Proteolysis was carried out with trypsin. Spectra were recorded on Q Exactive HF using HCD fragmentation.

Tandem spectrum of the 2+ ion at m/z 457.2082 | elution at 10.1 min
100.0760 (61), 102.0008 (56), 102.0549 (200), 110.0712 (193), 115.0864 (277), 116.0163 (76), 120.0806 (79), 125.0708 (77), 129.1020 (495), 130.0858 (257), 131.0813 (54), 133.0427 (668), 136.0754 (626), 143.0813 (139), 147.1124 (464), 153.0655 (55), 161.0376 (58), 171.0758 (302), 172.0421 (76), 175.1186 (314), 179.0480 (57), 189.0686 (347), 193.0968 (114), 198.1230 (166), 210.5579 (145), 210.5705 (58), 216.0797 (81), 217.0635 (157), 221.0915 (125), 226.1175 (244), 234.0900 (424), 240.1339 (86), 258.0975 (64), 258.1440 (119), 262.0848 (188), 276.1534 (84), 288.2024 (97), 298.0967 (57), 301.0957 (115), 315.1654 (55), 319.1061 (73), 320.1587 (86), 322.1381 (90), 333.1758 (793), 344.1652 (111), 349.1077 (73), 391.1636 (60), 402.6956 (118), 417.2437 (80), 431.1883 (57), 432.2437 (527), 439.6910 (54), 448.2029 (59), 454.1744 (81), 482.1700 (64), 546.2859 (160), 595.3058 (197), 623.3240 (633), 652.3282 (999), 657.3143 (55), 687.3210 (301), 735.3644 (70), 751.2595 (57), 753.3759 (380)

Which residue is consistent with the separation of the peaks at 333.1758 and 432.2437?
Difference 99.0679, in line with valine (V) (residue mass 99.0684).

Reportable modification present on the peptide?
Yes, namely carbamidomethylation on C1.

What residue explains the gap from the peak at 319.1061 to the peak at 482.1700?
Spacing 163.0639 -> tyrosine (Y), residue mass 163.0633.

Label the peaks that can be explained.
E immonium: 102.05
y1-H2O: 129.10
y1-NH3: 130.09
a1: 133.04
Y immonium: 136.08
y1: 147.11
internal GY-CO: 193.10
internal GY: 221.09
a2: 234.09
y2-H2O: 258.14
b2: 262.08
y2: 276.15
b3-H2O: 301.10
y3-H2O: 315.17
b3: 319.11
internal GYV: 320.16
internal TGY: 322.14
y3: 333.18
y4: 432.24
prec-H2O++: 448.20
a4: 454.17
b4: 482.17
y5: 595.31
y6: 652.33
y7-H2O: 735.36
y7: 753.38

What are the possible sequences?
C(+57.02)TGYVGEK (prob. 0.99)

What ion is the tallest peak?
Ion: y6. m/z: 652.3282. Corresponds to the last 6 residues (GYVGEK), charge 1+.

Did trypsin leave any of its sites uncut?
None.